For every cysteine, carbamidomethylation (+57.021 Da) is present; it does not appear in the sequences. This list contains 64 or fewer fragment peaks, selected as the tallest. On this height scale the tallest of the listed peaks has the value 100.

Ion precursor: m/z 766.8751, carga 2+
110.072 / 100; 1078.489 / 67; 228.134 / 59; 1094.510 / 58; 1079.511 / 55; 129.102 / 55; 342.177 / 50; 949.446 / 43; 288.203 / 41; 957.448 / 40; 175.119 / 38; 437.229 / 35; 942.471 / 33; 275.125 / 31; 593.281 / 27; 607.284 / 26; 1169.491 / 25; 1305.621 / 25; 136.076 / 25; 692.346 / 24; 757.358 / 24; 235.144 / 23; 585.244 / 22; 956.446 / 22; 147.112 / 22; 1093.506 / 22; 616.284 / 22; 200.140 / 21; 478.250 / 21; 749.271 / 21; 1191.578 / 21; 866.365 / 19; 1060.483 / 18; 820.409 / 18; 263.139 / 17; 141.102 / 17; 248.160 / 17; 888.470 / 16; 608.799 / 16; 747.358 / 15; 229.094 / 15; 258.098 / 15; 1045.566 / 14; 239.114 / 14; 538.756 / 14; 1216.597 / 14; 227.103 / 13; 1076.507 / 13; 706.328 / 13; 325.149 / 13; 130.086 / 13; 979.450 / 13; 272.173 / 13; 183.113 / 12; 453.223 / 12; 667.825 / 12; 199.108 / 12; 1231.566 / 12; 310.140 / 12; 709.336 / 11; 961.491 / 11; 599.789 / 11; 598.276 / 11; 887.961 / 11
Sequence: INNLEEQVDTETK
ID confidence: high, 99%
Chemical formula: C63H105N17O27 | Precursor error: -0.6 ppm | Share of listed intensity explained: 33% | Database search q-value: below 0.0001 | Measured neutral mass: 1531.736 Da | Order not fixed by the main ion series: I1-N2, T10-E11
Assigned peaks:
129.102	y1-H2O
130.086	y1-NH3
147.112	y1
200.140	a2
228.134	b2
248.160	y2
325.149	b3-NH3
342.177	b3
478.250	y4
593.281	y5
692.346	y6
820.409	y7
949.446	y8
1060.483	y9-H2O
1078.489	y9
1191.578	y10
1305.621	y11

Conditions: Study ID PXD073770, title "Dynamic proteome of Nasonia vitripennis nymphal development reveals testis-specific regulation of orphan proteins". Origin (species): Nasonia vitripennis. Tissues crushed in liquid nitrogen, lysed in PBS with 0.1% SDS and protease inhibitors; 15 µg short-run SDS-PAGE, single band in-gel reduced, alkylated, trypsin-digested; label-free nanoLC-MS/MS on Q Exactive HF. The protease used was trypsin. The experiment used Q Exactive HF as its mass spectrometer.